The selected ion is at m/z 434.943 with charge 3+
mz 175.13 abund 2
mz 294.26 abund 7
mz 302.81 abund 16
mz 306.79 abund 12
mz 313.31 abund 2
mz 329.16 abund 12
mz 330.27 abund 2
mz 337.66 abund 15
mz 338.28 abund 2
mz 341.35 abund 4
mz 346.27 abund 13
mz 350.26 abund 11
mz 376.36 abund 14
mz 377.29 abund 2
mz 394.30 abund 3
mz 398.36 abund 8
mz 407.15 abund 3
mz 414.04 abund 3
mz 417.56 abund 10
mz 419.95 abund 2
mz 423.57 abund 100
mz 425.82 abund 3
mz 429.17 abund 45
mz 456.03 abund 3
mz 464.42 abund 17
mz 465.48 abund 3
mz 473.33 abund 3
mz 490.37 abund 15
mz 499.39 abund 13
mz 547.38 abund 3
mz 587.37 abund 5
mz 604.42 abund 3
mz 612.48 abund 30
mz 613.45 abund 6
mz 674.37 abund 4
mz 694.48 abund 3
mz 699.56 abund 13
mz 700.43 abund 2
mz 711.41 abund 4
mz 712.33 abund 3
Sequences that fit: {"(+229.16)-VVALSNNK(+229.16)": "99%"}
Elemental formula: C52[13C]8H105N13[15N]2O16 | Calculated monoisotopic mass: 1301.8073 Da | Matched intensity: 56% | Cleavages seen: 6 of 7 | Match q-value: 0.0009 | Organism: Homo sapiens
Annotated peaks:
mz 175.13 abund 2 "?"
mz 294.26 abund 7 "?"
mz 302.81 abund 16 "y3++"
mz 306.79 abund 12 "b4++"
mz 313.31 abund 2 "?"
mz 329.16 abund 12 "b1"
mz 330.27 abund 2 "?"
mz 337.66 abund 15 "?"
mz 338.28 abund 2 "?"
mz 341.35 abund 4 "?"
mz 346.27 abund 13 "y4++"
mz 350.26 abund 11 "b5++"
mz 376.36 abund 14 "y1"
mz 377.29 abund 2 "y1 13C"
mz 394.30 abund 3 "?"
mz 398.36 abund 8 "?"
mz 407.15 abund 3 "?"
mz 414.04 abund 3 "?"
mz 417.56 abund 10 "?"
mz 419.95 abund 2 "?"
mz 423.57 abund 100 "?"
mz 425.82 abund 3 "?"
mz 429.17 abund 45 "parent-H2O+++"
mz 456.03 abund 3 "?"
mz 464.42 abund 17 "b7++"
mz 465.48 abund 3 "?"
mz 473.33 abund 3 "y2-NH3"
mz 490.37 abund 15 "y2"
mz 499.39 abund 13 "b3"
mz 547.38 abund 3 "?"
mz 587.37 abund 5 "y3-NH3"
mz 604.42 abund 3 "y3"
mz 612.48 abund 30 "b4"
mz 613.45 abund 6 "b4 13C"
mz 674.37 abund 4 "y4-NH3"
mz 694.48 abund 3 "?"
mz 699.56 abund 13 "b5"
mz 700.43 abund 2 "b5 13C"
mz 711.41 abund 4 "?"
mz 712.33 abund 3 "?"

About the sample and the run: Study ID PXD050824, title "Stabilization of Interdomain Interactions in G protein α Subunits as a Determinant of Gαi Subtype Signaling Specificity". The sample was prepared from Homo sapiens. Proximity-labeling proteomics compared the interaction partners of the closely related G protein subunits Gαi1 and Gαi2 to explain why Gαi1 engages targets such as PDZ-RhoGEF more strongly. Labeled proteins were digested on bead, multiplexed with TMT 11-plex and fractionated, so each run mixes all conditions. The digestion used trypsin. The fragmentation method was CID, and the measurements were made on Orbitrap Fusion. MS2 resolution: low (0.5 m/z tolerance).